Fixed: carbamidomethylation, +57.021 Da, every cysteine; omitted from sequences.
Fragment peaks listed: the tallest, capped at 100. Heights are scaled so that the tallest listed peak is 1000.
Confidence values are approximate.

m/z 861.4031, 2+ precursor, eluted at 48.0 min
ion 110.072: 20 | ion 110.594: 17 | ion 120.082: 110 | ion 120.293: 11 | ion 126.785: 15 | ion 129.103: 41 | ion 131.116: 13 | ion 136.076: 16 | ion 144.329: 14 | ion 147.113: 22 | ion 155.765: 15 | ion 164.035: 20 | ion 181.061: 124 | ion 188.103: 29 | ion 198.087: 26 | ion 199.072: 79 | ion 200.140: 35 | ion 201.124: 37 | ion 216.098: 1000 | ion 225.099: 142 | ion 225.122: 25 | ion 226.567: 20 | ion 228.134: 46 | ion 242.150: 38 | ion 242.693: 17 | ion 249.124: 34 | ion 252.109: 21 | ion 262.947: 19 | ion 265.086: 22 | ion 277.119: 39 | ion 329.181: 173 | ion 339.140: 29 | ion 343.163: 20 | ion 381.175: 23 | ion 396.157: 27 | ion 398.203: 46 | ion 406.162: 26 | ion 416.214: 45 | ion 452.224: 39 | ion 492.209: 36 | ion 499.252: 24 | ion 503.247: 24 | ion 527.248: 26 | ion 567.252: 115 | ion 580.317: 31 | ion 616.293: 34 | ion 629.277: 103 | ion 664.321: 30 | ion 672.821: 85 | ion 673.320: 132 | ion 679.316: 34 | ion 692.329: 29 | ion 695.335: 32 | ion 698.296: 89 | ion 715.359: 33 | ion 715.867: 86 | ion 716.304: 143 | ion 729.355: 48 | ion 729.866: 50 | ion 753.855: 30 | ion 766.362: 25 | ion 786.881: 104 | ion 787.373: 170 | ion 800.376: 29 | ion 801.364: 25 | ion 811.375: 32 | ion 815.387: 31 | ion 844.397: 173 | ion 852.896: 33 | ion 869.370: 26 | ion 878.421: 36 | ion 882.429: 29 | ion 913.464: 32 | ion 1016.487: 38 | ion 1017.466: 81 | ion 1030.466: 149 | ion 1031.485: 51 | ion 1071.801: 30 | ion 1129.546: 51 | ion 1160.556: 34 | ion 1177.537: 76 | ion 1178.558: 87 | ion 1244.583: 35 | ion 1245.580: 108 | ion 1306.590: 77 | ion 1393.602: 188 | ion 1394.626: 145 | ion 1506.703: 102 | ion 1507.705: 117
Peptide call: SQLSEFWKSHNLDM (near certain)
Modified residues: none | Formula: C76H112N20O24S | Calculated mass: 1720.7879 Da | Intensity explained: 65% | Cleavages seen: 12 of 13 | Protein match: Cathepsin E (CTSE, P14091) | Protein positions: 40-53 | Organism: Homo sapiens | Residues whose order the peaks leave open: S1-Q2
Assigned peaks: y2 +DM 265.09, y4 +NL 492.21, y5 +H 629.28, y6 +S 716.30, y7 +K 844.40, y8 +W 1030.47, y9 +F 1177.54, y10 +E 1306.59, y11 +S 1393.60, y12 +L 1506.70, y12²⁺ 753.86, b2 +SQ 216.10, b3 +L 329.18, b4 +S 416.21, b6 +EF 692.33, b7 +W 878.42, b11²⁺ 672.82, b12²⁺ +L 729.36, b13²⁺ +D 786.88, y6-H2O 698.30, b2-H2O 198.09, b2-NH3 199.07, b4-H2O 398.20, b5-H2O 527.25, a2 188.10, precursor-NH3²⁺ 852.90, NL-CO internal 200.14, LS internal 201.12, SH internal 225.10, NL internal 228.13, QL internal 242.15, EF-CO internal 249.12, HN internal 252.11, EF internal 277.12, SHN internal 339.14, NLD internal 343.16, SHNL internal 452.22, immonium H 110.07, immonium F 120.08, b11²⁺+i 673.32, y12+i 1507.71

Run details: Source species: Homo sapiens. Fragmentation was carried out by HCD.